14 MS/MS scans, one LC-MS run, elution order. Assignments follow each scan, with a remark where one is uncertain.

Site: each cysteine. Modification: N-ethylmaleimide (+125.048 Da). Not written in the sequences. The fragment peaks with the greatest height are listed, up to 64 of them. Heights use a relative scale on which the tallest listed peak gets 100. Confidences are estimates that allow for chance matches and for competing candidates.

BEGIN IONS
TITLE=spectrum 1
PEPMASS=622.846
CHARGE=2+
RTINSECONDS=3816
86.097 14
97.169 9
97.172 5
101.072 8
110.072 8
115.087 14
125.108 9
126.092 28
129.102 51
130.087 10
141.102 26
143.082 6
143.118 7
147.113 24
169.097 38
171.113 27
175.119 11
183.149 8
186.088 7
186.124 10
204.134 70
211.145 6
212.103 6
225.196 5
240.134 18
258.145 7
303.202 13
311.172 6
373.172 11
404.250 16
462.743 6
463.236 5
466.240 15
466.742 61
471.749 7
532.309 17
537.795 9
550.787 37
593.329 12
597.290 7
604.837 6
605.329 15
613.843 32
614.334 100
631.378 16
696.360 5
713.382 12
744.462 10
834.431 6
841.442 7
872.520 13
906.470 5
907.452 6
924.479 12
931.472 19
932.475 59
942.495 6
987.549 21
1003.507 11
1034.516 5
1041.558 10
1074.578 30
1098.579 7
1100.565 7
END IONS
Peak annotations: 147.113 y1 +K, 204.134 y2 +G, 303.202 y3 +V, 404.250 y4 +T, 532.309 y5 +Q, 631.378 y6 +V, 744.462 y7 +L, 872.520 y8 +Q, 987.549 y9 +D, 1074.578 y10 +S, 537.795 y10(2+), 171.113 b1 +[Acetyl]-K, 258.145 b2 +S, 373.172 b3 +D, 713.382 b6 +QLV, 841.442 b7 +Q, 942.495 b8 +T, 471.749 b8(2+), 1041.558 b9 +V, 1098.579 b10 +G, 129.102 y1-18, 130.087 y1-17, 186.124 y2-18, 240.134 b2-18, 597.290 b5-17, 696.360 b6-17, 924.479 b8-18, 462.743 b8-18(2+), 463.236 b8-17(2+), 143.118 a1, 613.843 precursor-18(2+), 614.334 precursor-17(2+), 86.097 immonium L/I, 101.072 immonium Q
First choice: [Acetyl]-KSDQLVQTVGK [90%]
PTMs: acetylation on the N-terminus
Bonds covered: 10 of 10
Precursor neutral mass: 1243.677 Da
Residues whose order the peaks leave open: none

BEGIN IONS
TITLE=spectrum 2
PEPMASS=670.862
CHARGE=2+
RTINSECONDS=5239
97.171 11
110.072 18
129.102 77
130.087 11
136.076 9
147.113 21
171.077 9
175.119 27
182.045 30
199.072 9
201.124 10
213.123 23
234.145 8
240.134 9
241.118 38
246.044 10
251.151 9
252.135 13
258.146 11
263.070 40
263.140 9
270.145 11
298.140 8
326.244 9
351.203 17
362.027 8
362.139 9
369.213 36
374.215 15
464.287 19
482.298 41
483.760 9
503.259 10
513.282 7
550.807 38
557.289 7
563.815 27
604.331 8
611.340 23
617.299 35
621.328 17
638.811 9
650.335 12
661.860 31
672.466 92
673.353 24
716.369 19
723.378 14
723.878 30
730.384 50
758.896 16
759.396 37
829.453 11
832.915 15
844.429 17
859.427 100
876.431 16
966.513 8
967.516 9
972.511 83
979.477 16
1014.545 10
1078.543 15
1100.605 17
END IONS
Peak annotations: 175.119 y1 +R, 374.215 y3 +AQ, 503.259 y4 +E, 617.299 y5 +N, 730.384 y6 +L, 859.427 y7 +E, 972.511 y8 +L, 1100.605 y9 +K, 550.807 y9(2+), 241.118 b2 +[Delta:H(2)C(2)]-VD, 369.213 b3 +K, 482.298 b4 +L, 611.340 b5 +E, 967.516 b8 +LNE, 351.203 b3-18, 464.287 b4-18, 213.123 a2, 661.860 precursor-18(2+)
First choice: [Delta:H(2)C(2)]-VDKLELNEAQR [50%]
Precursor neutral mass: 1339.709 Da

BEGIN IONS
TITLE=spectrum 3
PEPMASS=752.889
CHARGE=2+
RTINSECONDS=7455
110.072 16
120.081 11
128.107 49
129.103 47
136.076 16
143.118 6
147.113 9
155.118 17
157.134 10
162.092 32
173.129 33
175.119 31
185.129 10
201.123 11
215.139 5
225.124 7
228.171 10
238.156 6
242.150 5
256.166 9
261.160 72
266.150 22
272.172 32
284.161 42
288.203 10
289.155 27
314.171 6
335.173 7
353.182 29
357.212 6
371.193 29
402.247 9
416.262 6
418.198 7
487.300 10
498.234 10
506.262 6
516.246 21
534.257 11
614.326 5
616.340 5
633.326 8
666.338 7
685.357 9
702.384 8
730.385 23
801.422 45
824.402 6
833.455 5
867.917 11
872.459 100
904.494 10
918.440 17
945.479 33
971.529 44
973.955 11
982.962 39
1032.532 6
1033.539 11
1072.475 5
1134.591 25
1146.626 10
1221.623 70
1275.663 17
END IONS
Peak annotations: 175.119 y1 +R, 288.203 y2 +L, 416.262 y3 +Q, 487.300 y4 +A, 616.340 y5 +E, 730.385 y6 +N, 801.422 y7 +A, 872.459 y8 +A, 971.529 y9 +V, 1134.591 y10 +Y, 1221.623 y11 +S, 284.161 b2 +[Acetyl]-LQ, 371.193 b3 +S, 534.257 b4 +Y, 633.326 b5 +V, 666.338 y12-18(2+), 266.150 b2-18, 353.182 b3-18, 516.246 b4-18, 128.107 a1, 256.166 a2, 506.262 a4, 242.150 internal QL, 136.076 immonium Y
First choice: [Acetyl]-LQSYVAANEAQLR [80%]
Precursor neutral mass: 1503.763 Da

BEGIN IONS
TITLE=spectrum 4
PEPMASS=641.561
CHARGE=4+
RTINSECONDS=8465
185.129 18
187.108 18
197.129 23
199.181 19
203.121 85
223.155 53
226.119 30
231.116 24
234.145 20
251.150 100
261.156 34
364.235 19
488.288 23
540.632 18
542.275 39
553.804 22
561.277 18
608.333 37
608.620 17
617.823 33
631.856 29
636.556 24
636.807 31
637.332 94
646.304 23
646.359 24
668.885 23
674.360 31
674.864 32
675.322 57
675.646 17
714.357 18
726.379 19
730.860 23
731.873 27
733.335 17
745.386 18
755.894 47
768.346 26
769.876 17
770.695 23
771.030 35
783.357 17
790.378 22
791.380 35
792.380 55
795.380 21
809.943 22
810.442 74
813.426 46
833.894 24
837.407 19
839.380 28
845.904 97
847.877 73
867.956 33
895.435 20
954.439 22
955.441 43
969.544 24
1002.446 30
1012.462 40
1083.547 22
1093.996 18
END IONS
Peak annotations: 768.346 y5, 839.380 y6 +A, 1002.446 y7 +Y, 675.322 y10(2+) +PHL, 790.378 y12(2+) +MV, 833.894 y13(2+) +S, 187.108 b2 +SV, 646.304 b6, 636.807 precursor-18(4+)
First choice: SVSKEDIHSMVPHLYAHICDR at M+1 [90%]
PTMs: only the fixed ones
Bonds covered: 8 of 20
Precursor neutral mass: 2562.215 Da (M+1 peak)
Residues whose order the peaks leave open: S1-V2, S3-D6, I7-H8, M10-V11, P12-L14, H17-R21

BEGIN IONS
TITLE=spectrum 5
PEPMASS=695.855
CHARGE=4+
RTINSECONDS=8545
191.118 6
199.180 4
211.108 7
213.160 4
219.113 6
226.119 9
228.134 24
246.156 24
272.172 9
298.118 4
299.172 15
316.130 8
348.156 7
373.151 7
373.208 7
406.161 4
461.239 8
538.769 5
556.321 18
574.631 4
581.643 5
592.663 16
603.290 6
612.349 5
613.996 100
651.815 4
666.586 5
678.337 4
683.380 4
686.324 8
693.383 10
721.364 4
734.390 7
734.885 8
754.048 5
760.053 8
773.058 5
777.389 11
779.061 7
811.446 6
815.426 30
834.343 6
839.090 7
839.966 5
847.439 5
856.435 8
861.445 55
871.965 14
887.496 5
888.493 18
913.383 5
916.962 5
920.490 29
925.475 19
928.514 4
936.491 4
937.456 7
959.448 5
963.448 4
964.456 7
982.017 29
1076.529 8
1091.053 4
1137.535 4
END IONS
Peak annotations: 246.156 y2 +AR, 721.364 y6, 861.445 y16(2+), 574.631 y16(3+), 925.475 y17(2+) +Q, 982.017 y18(2+) +L, 1091.053 y19(2+) +W[Dioxidation], 760.053 y20(3+) +P, 779.061 y21(3+) +G, 228.134 b2 +VQ, 299.172 b3 +A, 734.885 b13(2+), 916.962 y17-17(2+), 211.108 b2-17, 373.151 internal GPW[Dioxidation]
First choice: VQAFGPW[Dioxidation]LQPGVRPNAATHFNVDAR [40%]
Precursor neutral mass: 2779.391 Da

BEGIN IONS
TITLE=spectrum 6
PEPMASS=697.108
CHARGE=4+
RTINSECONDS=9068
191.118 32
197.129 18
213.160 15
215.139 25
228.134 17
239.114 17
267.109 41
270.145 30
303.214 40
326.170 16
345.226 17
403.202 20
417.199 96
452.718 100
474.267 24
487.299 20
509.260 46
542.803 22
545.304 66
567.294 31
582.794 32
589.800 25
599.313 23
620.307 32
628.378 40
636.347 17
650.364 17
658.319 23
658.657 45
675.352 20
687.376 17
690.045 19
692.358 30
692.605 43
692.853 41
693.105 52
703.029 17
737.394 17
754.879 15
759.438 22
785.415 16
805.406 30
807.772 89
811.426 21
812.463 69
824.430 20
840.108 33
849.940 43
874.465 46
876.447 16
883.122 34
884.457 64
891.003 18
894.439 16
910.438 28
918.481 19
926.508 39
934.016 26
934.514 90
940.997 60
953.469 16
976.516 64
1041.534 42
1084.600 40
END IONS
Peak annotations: 303.214 y2 +KR, 628.378 y5 +PVE, 812.463 y7 +PS, 926.508 y8 +N, 1041.534 y9 +D, 589.800 y10(2+) +H, 884.457 y15(2+), 940.997 y16(2+) +L, 976.516 y17(2+) +A, 840.108 y23(3+), 883.122 y24(3+) +E, 267.109 b2 +HE, 417.199 b8(2+), 452.718 b9(2+) +A, 509.260 b10(2+) +L, 582.794 b11(2+) +F, 620.307 b17(3+), 658.319 b18(3+) +N, 239.114 a2, 692.358 precursor-18(4+), 692.605 precursor-17(4+), 197.129 internal PV, 215.139 internal LT, 326.170 internal PVE, 658.657 b18(3+) M+1, 692.853 precursor-17(4+) M+1, 693.105 precursor-17(4+) M+2
First choice: HEATSVAHALFLDLTHDNPSPVEKR at M+1 [99%]
PTMs: none
Bonds covered: 12 of 24
Precursor neutral mass: 2784.403 Da (M+1 peak)
Residues whose order the peaks leave open: A3-H8, L12-T15, P19-S20, P21-E23, K24-R25

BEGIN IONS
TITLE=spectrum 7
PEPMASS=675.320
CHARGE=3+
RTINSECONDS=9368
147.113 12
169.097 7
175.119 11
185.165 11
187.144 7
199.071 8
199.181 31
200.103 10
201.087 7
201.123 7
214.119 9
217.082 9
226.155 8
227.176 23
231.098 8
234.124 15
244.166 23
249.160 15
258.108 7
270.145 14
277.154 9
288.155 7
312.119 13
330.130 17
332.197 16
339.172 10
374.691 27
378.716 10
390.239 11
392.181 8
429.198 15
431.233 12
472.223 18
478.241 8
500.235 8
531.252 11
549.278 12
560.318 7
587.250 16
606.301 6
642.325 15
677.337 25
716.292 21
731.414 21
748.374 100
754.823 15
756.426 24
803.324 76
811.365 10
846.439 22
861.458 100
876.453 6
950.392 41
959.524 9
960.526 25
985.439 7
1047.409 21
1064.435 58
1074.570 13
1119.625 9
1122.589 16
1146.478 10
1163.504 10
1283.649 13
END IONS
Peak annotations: 147.113 y1 +K, 244.166 y2 +P, 472.223 y3 +C, 587.250 y4 +D, 716.292 y5 +E, 803.324 y6 +S, 950.392 y7 +F, 1064.435 y8 +N, 1163.504 y9 +V, 270.145 b2 +[Acetyl]-VQ, 478.241 b4 +AH, 549.278 b5 +A, 606.301 b6 +G, 677.337 b7 +A, 339.172 b7(2+), 748.374 b8 +A, 374.691 b8(2+), 861.458 b9 +L, 431.233 b9(2+), 960.526 b10 +V, 1074.570 b11 +N, 226.155 y2-18, 1047.409 y8-17, 1146.478 y9-17, 199.071 internal SE-18, 200.103 internal QA, 214.119 internal VN, 217.082 internal SE
First choice: [Acetyl]-VQAHAGAALVNFSEDCPK [85%]
PTMs: acetylation on the N-terminus
Bonds covered: 15 of 17
Precursor neutral mass: 2022.938 Da
Residues whose order the peaks leave open: V1-Q2, A3-H4

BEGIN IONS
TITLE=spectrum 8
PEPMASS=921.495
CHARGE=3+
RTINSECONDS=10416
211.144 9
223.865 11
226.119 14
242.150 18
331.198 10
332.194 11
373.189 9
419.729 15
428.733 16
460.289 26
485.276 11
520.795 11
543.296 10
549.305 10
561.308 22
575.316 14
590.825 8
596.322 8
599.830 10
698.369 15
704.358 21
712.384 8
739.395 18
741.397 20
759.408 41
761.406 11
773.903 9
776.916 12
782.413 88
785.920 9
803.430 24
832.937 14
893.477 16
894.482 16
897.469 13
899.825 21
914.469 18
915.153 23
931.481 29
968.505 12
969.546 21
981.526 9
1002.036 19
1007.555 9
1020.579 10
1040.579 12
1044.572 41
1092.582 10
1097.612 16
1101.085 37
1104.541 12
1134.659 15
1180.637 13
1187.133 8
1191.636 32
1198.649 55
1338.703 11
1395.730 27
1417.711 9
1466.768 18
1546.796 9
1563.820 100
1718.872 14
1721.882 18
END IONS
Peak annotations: 332.194 y3 +NAK, 460.289 y4 +K, 575.316 y5 +D, 704.358 y6 +E, 803.430 y7 +V, 931.481 y8 +Q, 1044.572 y9 +I, 1191.636 y10 +F, 596.322 y10(2+), 1338.703 y11 +F, 1395.730 y12 +G, 698.369 y12(2+), 1466.768 y13 +A, 1563.820 y14 +P, 782.413 y14(2+), 832.937 y15(2+) +T, 1721.882 y16 +G, 1002.036 y19(2+) +PIA, 1101.085 y21(2+) +PT, 1187.133 y23(2+) +AT, 561.308 b5, 759.408 b7 +PT, 428.733 b8(2+) +P, 969.546 b9 +I, 485.276 b9(2+), 1040.579 b10 +A, 520.795 b10(2+), 1097.612 b11 +G, 549.305 b11(2+), 1198.649 b12 +T, 599.830 b12(2+), 712.384 b15(2+) +PAG, 785.920 b16(2+) +F, 1546.796 y14-17, 773.903 y14-17(2+), 1092.582 y21-17(2+), 543.296 b5-18, 741.397 b7-18, 419.729 b8-18(2+), 1134.659 b12-64, 1180.637 b12-18, 590.825 b12-18(2+), 776.916 b16-18(2+), 899.825 precursor-64(3+), 915.153 precursor-18(3+), 211.144 internal PI, 226.119 internal PAG, 242.150 internal IQ, 373.189 internal PAGF
First choice: KLM[Oxidation]ATPTPIAGTPAGFFIQVEDKNAK at M+1 [99%]
PTMs: oxidation on M3
Bonds covered: 19 of 25
Precursor neutral mass: 2761.463 Da (M+1 peak)
Residues whose order the peaks leave open: K1-M3, A4-T5, P6-T7, N24-K26

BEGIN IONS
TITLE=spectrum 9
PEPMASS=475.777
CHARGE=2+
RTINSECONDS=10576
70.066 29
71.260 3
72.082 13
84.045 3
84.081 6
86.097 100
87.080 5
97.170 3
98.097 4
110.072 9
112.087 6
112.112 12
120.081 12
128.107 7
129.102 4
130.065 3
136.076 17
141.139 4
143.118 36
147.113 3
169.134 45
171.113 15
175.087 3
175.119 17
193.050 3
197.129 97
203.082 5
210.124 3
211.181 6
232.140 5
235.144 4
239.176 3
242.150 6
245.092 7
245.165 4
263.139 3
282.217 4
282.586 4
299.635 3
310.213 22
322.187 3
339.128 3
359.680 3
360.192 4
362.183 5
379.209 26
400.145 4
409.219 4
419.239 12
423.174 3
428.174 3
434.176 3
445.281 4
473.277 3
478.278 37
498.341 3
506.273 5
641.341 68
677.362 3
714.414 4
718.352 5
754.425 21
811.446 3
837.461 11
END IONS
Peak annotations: 175.119 y1 +R, 232.140 y2 +G, 379.209 y3 +F, 478.278 y4 +V, 641.341 y5 +Y, 754.425 y6 +L, 811.446 y7 +G, 197.129 b2 +[Delta:H(2)C(2)]-LG, 310.213 b3 +L, 473.277 b4 +Y, 362.183 y3-17, 112.112 a1, 169.134 a2, 282.217 a3, 445.281 a4, 143.118 internal GL-28, 171.113 internal GL, 235.144 internal YV-28, 263.139 internal YV, 72.082 immonium V, 86.097 immonium L/I, 112.087 immonium R-17, 120.081 immonium F, 136.076 immonium Y
First choice: [Delta:H(2)C(2)]-LGLYVFGR [85%]
PTMs: an acetaldehyde adduct on the N-terminus
Bonds covered: 7 of 7
Precursor neutral mass: 949.539 Da
Residues whose order the peaks leave open: none

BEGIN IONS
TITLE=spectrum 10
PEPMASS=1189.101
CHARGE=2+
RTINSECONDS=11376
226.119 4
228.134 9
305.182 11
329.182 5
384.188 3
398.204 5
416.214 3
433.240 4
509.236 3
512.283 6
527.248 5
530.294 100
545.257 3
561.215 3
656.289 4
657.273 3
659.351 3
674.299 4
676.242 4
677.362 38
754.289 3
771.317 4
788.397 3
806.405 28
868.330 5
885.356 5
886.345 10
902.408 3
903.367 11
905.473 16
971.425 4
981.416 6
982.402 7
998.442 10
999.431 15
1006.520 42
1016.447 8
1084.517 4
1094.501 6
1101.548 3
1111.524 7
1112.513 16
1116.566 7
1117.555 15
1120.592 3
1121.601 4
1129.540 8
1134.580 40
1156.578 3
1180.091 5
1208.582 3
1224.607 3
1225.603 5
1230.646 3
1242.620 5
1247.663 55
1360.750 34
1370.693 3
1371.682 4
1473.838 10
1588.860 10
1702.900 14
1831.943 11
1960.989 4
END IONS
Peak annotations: 305.182 y3 +GTK, 433.240 y4 +Q, 530.294 y5 +P, 677.362 y6 +F, 806.405 y7 +E, 905.473 y8 +V, 1006.520 y9 +T, 1134.580 y10 +Q, 1247.663 y11 +L, 1360.750 y12 +L, 1473.838 y13 +L, 1588.860 y14 +D, 1702.900 y15 +N, 1831.943 y16 +E, 1960.989 y17 +E, 228.134 b2 +LN, 329.182 b3 +T, 416.214 b4 +S, 545.257 b5 +E, 674.299 b6 +E, 903.367 b8 +ND, 1016.447 b9 +L, 1129.540 b10 +L, 1242.620 b11 +L, 1370.693 b12 +Q, 512.283 y5-18, 659.351 y6-18, 788.397 y7-18, 1116.566 y10-18, 1117.555 y10-17, 1230.646 y11-17, 398.204 b4-18, 527.248 b5-18, 656.289 b6-18, 657.273 b6-17, 771.317 b7-17, 885.356 b8-18, 886.345 b8-17, 998.442 b9-18, 999.431 b9-17, 1111.524 b10-18, 1112.513 b10-17, 1224.607 b11-18, 1225.603 b11-17, 1101.548 a10, 1180.091 precursor-17(2+), 226.119 internal PQ, 384.188 internal PQGT
First choice: LNTSEENDLLLQTVEFPQGTK at M+1 [99%]
PTMs: none
Bonds covered: 17 of 20
Precursor neutral mass: 2376.187 Da (M+1 peak)
Residues whose order the peaks leave open: L1-N2, G19-K21

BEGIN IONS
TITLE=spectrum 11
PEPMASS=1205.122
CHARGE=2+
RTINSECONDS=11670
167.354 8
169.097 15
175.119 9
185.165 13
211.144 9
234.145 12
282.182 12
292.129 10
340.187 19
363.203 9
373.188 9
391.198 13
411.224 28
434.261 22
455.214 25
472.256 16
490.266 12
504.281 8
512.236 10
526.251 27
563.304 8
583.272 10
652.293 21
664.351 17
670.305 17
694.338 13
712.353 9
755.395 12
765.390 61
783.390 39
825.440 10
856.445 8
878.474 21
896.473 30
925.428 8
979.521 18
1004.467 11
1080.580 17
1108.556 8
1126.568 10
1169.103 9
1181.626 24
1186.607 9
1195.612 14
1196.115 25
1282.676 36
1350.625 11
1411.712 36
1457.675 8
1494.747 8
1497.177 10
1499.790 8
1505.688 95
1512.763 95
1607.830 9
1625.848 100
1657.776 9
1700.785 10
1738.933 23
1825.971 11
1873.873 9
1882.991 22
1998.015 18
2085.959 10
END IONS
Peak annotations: 234.145 y2 +SK, 434.261 y4 +SL, 563.304 y5 +E, 664.351 y6 +T, 1080.580 y10, 1181.626 y11 +T, 1282.676 y12 +T, 1411.712 y13 +E, 1512.763 y14 +T, 1625.848 y15 +I, 1738.933 y16 +I, 1825.971 y17 +S, 1882.991 y18 +G, 1998.015 y19 +D, 1169.103 y22(2+) +PLE, 169.097 b2 +AP, 282.182 b3 +L, 411.224 b4 +E, 526.251 b5 +D, 583.272 b6 +G, 670.305 b7 +S, 783.390 b8 +I, 896.473 b9 +I, 1126.568 b11 +TE, 1494.747 y14-18, 1607.830 y15-18, 652.293 b7-18, 1108.556 b11-18, 755.395 a8, 1195.612 precursor-18(2+), 1196.115 precursor-17(2+), 211.144 internal PL, 340.187 internal PLE, 455.214 internal PLED, 512.236 internal PLEDG
First choice: APLEDGSIITETTTTITTESLSK at M+1 [99%]
PTMs: none
Bonds covered: 17 of 22
Precursor neutral mass: 2408.229 Da (M+1 peak)
Residues whose order the peaks leave open: T14-T17, S20-L21, S22-K23

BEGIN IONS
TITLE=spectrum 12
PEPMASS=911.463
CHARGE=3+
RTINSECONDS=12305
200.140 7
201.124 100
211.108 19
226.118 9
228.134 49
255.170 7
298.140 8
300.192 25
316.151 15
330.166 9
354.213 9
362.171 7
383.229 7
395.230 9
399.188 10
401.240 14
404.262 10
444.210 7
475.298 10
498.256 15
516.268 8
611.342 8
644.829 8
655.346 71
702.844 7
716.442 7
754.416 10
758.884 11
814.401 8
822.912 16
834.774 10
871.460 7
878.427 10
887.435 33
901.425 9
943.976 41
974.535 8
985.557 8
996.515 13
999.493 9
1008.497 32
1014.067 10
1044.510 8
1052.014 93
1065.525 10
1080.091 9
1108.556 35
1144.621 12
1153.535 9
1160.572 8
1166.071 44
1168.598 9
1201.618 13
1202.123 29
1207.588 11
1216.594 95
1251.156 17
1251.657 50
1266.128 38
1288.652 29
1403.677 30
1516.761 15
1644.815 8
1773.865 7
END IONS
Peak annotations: 404.262 y3 +TKR, 475.298 y4 +A, 716.442 y6 +QL, 974.535 y8 +EE, 1288.652 y12, 644.829 y12(2+), 1403.677 y13 +D, 1516.761 y14 +L, 758.884 y14(2+), 1644.815 y15 +Q, 822.912 y15(2+), 1773.865 y16 +E, 887.435 y16(2+), 943.976 y17(2+) +L, 1008.497 y18(2+) +E, 1052.014 y19(2+) +S, 1108.556 y20(2+) +L, 1166.071 y21(2+) +D, 1216.594 y22(2+) +T, 1266.128 y23(2+) +V, 201.124 b2 +SL, 300.192 b3 +V, 401.240 b4 +T, 516.268 b5 +D, 814.401 y15-17(2+), 878.427 y16-18(2+), 999.493 y18-18(2+), 1207.588 y22-18(2+), 383.229 b4-18, 498.256 b5-18, 611.342 b6-18, 298.140 internal VTD-18, 316.151 internal VTD, 330.166 internal TDL
First choice: SLVTDLSELEQLDAGGEEEQLATKR at M+1 [99%]
PTMs: none
Bonds covered: 16 of 24
Precursor neutral mass: 2731.367 Da (M+1 peak)
Residues whose order the peaks leave open: S1-L2, A14-E17, Q20-L21, T23-R25

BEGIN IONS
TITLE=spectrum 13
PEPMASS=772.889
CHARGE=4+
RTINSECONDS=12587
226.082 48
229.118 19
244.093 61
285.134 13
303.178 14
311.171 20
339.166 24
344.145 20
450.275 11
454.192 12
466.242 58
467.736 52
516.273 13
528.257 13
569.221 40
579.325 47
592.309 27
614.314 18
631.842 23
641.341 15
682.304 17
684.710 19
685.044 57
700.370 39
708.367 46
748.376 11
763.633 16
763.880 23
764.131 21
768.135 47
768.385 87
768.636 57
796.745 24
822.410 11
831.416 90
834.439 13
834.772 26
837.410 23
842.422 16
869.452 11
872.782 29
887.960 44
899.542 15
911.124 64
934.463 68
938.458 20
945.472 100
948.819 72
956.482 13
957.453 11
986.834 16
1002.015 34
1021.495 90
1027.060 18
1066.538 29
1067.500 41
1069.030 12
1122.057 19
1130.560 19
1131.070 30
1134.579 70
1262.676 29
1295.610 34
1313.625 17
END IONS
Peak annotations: 303.178 y2 +QR, 466.242 y3 +Y, 579.325 y4 +L, 708.367 y5 +E, 837.410 y6 +E, 934.463 y7 +P, 467.736 y7(2+), 1021.495 y8 +S, 1134.579 y9 +I, 1262.676 y10 +K, 631.842 y10(2+), 700.370 y11(2+) +H, 516.273 y12(3+) +F, 831.416 y13(2+) +D, 887.960 y14(2+) +I, 592.309 y14(3+), 945.472 y15(2+) +D, 1002.015 y16(2+) +L, 1066.538 y17(2+) +E, 1130.560 y18(2+) +Q, 796.745 y19(3+) +K, 834.439 y20(3+) +L, 872.782 y21(3+) +D, 911.124 y22(3+) +D, 948.819 y23(3+) +L, 986.834 y24(3+) +N, 244.093 b2 +EN, 1313.625 b11, 822.410 y13-18(2+), 1122.057 y18-17(2+), 226.082 b2-18, 339.166 b3-18, 454.192 b4-18, 569.221 b5-18, 682.304 b6-18, 938.458 b8-18, 1067.500 b9-18, 1295.610 b11-18, 1069.030 b18-17(2+), 768.135 precursor-18(4+), 768.385 precursor-17(4+), 229.118 internal LD, 285.134 internal FH, 344.145 internal LDD, 528.257 internal DFHK, 768.636 precursor-17(4+) M+1, 834.772 y20(3+) M+1, 1131.070 y18(2+) M+1
First choice: ENLDDLKQELDIDFHKISPEELYQR at M+1 [99%]
PTMs: none
Bonds covered: 23 of 24
Precursor neutral mass: 3087.527 Da (M+1 peak)
Residues whose order the peaks leave open: Q24-R25

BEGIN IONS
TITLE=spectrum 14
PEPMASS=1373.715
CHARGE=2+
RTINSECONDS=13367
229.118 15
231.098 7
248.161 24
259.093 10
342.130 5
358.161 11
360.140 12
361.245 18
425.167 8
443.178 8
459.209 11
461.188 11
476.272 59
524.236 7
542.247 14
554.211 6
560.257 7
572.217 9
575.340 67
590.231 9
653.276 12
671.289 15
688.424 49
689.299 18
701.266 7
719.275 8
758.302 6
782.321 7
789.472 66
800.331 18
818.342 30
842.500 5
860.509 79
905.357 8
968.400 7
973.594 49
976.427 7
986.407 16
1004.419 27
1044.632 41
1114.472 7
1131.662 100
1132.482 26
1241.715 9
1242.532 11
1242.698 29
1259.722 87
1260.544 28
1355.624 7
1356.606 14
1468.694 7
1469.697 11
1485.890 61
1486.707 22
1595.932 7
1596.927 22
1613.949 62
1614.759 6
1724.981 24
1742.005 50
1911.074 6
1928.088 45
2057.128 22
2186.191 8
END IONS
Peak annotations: 248.161 y2 +TK, 361.245 y3 +L, 476.272 y4 +D, 575.340 y5 +V, 688.424 y6 +I, 789.472 y7 +T, 860.509 y8 +A, 973.594 y9 +L, 1044.632 y10 +A, 1131.662 y11 +S, 1259.722 y12 +Q, 1485.890 y14 +LL, 1613.949 y15 +Q, 1742.005 y16 +Q, 1928.088 y17 +W, 2057.128 y18 +E, 229.118 b2 +VE, 358.161 b3 +E, 459.209 b4 +T, 560.257 b5 +T, 689.299 b6 +E, 818.342 b7 +E, 1004.419 b8 +W, 1132.482 b9 +Q, 1260.544 b10 +Q, 1486.707 b12 +LL, 1614.759 b13 +Q, 842.500 y8-18, 1241.715 y12-18, 1242.698 y12-17, 1595.932 y15-18, 1596.927 y15-17, 1724.981 y16-17, 1911.074 y17-17, 542.247 b5-18, 671.289 b6-18, 800.331 b7-18, 986.407 b8-18, 1114.472 b9-18, 1242.532 b10-18, 1355.624 b11-18, 1356.606 b11-17, 1468.694 b12-18, 976.427 a8, 231.098 internal ET, 259.093 internal EE, 342.130 internal EET-18, 360.140 internal EET, 461.188 internal EETT, 1469.697 b12-18 M+1
First choice: VEETTEEWQQLLQSALATIVDLTK at M+1 [99%]
PTMs: none
Bonds covered: 20 of 23
Precursor neutral mass: 2745.415 Da (M+1 peak)
Residues whose order the peaks leave open: V1-E2, T23-K24

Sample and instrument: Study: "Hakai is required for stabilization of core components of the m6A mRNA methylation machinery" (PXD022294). Taxon: Drosophila melanogaster. Experimental condition: strain: S2R+; material: cells; genotype: control knockdown (lacZ dsRNA). Peptides were produced with trypsin as the protease. Peptides were fragmented with HCD and the spectra were recorded on Q Exactive Plus.